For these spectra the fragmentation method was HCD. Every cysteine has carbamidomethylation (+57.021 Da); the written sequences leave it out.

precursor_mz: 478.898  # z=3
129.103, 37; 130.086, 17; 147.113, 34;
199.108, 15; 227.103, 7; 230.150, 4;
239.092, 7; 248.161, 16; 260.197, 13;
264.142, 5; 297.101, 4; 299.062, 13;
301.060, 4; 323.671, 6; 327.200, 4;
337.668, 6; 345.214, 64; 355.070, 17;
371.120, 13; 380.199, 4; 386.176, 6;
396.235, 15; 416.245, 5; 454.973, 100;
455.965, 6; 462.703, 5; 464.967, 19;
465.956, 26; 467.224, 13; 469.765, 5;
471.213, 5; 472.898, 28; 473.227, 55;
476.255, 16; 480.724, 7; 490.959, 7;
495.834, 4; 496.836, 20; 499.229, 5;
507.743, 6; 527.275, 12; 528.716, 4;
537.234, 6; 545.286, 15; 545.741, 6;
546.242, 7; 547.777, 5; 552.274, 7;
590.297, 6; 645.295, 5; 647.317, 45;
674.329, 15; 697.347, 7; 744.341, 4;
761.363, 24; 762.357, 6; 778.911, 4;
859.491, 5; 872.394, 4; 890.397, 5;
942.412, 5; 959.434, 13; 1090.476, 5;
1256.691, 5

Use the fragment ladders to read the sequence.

Precursor at m/z 478.898 and 3+, hence neutral mass 1433.672 Da.

y-ion series, C-terminus onward, starting at 19.018 (water plus a proton):
y1 147.113: +128.095 = K
y2 248.161: +101.048 = T
y3 345.214: +97.053 = P
y4 476.255: +131.041 = M
y5 590.297: +114.042 = N
y6 647.317: +57.020 = G
y7 761.363: +114.046 = N
y8 890.397: +129.034 = E
Last y ion to MH+: 544.28 = residues not identified by this step

b fragments, read from the N-terminus, starting with one proton (1.007):
b? 416.245: +415.238 = residues not identified by this step
b? 545.286: +129.041 = E
b? 674.329: +129.043 = E
b? 959.434: +285.105 = residues not identified by this step
b? 1090.476: +131.042 = M
How far from the last b ion to MH+ minus water? 326.19 = residues not identified by this step

Combined: [415.238]EENGNMPTK. These steps give only the mass of each gap.

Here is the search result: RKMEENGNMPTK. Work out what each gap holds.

RKM accounts for the 415.238 gap (calc. 415.237).
Whole peptide: calculated 1433.676 Da, measured 1433.672.

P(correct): 99%
Annotated peaks: y1 at 147.113; y2 at 248.161; y3 at 345.214; y4 at 476.255; y5 at 590.297; y6 at 647.317; y7 at 761.363; y8 at 890.397; b3 at 416.245; b4 at 545.286; b5 at 674.329; b5++ at 337.668; b8 at 959.434; b9 at 1090.476; b9++ at 545.741; y1-H2O at 129.103; y1-NH3 at 130.086; y2-H2O at 230.150; y3-H2O at 327.200; y7-NH3 at 744.341; y8-H2O at 872.394; b4-H2O at 527.275; b4-H2O++ at 264.142; b6-NH3++ at 386.176; b8-NH3 at 942.412; b8-H2O++ at 471.213; b9-NH3++ at 537.234; precursor-H2O+++ at 472.898; precursor-NH3+++ at 473.227; int. PT at 199.108; b9++ 13C at 546.242